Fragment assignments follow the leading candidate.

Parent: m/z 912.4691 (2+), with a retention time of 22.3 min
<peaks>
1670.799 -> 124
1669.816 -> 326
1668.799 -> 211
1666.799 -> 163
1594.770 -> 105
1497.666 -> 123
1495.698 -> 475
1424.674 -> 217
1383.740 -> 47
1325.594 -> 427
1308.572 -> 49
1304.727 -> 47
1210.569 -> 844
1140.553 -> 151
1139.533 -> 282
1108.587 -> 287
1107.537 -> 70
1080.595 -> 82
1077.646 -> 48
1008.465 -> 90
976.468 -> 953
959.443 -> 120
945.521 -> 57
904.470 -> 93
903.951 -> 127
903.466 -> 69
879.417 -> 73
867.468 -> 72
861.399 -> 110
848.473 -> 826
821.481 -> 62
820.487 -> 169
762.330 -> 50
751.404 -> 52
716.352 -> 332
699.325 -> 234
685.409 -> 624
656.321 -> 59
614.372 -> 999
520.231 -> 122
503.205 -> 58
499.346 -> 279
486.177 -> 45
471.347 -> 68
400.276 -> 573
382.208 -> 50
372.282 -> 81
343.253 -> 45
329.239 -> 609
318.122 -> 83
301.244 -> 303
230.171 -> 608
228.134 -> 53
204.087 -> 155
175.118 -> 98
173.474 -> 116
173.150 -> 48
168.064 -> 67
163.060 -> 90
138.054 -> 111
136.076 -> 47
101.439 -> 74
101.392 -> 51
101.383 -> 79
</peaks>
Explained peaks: 175.118 = y1 | 520.231 = y4 | 716.352 = y6 | 879.417 = y7 | 976.468 = y8 | 1139.533 = y9 | 1210.569 = y10 | 1325.594 = y11 | 1424.674 = y12 | 1495.698 = y13 | 329.239 = b1 | 400.276 = b2 | 499.346 = b3 | 614.372 = b4 | 685.409 = b5 | 848.473 = b6 | 945.521 = b7 | 1108.587 = b8 | 318.122 = y2-17 | 503.205 = y4-17 | 699.325 = y6-17 | 959.443 = y8-17 | 1308.572 = y11-17 | 301.244 = a1 | 372.282 = a2 | 471.347 = a3 | 1080.595 = a8 | 903.466 = precursor-18(2+) | 903.951 = precursor-17(2+) | 382.208 = internal-PVGQ | 136.076 = imm Y | 230.171 = tag ion
Sequence: [TMT6plex]-VAVDAYPYPVGQC[Carbamidomethyl]R
Chance of being right: 0.99
Modifications: a TMT 6/10/11-plex tag on the N-terminus and carbamidomethylation on C13 | Calculated monoisotopic mass: 1822.9239 Da | Precursor error: -0.1 ppm | Share of listed intensity explained: 76% | Backbone bonds with an ion: 10 of 13 | Observed mass: 1822.924 Da | Order not shown by the fragments: P9-V10, G11-C13

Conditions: Sampled organism(s): Chlamydomonas reinhardtii. The sample: material: extracellular vesicles from culture medium. Proteolysis was carried out with trypsin. The spectra come from Orbitrap Fusion, and fragmentation was by HCD.